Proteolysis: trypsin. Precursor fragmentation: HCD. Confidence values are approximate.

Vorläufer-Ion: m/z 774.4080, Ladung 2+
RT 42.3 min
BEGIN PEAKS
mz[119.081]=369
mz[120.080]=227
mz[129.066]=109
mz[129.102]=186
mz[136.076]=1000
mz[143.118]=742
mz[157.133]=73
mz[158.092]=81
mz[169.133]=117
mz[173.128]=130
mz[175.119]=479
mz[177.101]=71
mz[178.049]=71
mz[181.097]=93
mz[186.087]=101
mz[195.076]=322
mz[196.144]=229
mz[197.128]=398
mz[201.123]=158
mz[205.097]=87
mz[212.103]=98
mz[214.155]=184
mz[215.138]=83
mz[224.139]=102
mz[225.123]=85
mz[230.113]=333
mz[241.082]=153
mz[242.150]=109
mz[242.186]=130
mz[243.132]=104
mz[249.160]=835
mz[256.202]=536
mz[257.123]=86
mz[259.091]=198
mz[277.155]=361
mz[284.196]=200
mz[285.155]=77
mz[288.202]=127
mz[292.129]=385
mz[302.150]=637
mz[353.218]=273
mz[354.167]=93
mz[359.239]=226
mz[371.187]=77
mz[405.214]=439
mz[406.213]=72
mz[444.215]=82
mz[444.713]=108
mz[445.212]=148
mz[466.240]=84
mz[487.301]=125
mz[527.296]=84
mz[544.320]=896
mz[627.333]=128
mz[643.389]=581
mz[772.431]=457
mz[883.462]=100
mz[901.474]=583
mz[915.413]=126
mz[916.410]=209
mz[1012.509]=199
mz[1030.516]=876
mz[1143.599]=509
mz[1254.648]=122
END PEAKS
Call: LYQIEEEVGQAIR (confidence 99%)
Mods: none; Elemental formula: C68H110N18O23; Monoisotopic mass: 1546.7991 Da; Error: +1.5 ppm; Explained intensity: 59%; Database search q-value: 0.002; Precursor neutral mass: 1546.801 Da; Peptide ends: one end was not made by the enzyme; Residues the ladder does not order: L1-Y2
Peak labels: 136.076 -> immonium Y; 544.320 -> y_5; 1030.516 -> y_9; 249.160 -> a_2; 901.474 -> y_8; 643.389 -> y_6; 1143.599 -> y_10; 175.119 -> y_1; 772.431 -> y_7; 405.214 -> b_3; 292.129 -> int. YQ; 277.155 -> b_2; 359.239 -> y_3; 1012.509 -> y_9-H2O; 259.091 -> int. EE; 214.155 -> int. QI-CO; 241.082 -> int. EE-H2O; 627.333 -> y_11-H2O^2; 288.202 -> y_2; 487.301 -> y_4; 242.150 -> int. QI; 243.132 -> int. IE; 186.087 -> int. GQ; 883.462 -> y_8-H2O; 257.123 -> int. GQA; 225.123 -> int. IE-H2O; 527.296 -> y_5-NH3; 215.138 -> int. IE-CO; 158.092 -> y_1-NH3; 285.155 -> int. VGQ